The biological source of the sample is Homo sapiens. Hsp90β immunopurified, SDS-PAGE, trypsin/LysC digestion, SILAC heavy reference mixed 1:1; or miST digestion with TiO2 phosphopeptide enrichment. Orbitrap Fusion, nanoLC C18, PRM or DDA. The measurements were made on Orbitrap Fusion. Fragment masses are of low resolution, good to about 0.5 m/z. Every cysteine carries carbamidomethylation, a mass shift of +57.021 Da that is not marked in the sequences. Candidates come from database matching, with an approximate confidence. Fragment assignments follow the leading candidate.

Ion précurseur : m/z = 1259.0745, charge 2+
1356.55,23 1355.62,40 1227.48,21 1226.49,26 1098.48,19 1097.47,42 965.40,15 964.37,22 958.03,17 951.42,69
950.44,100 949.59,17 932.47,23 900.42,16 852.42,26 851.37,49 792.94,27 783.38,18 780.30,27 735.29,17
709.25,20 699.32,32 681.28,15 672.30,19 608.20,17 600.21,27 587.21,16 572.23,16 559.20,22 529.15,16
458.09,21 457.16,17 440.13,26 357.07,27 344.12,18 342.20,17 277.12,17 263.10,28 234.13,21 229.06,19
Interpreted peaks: none
ID: unknown
Observed mass: 2516.134 Da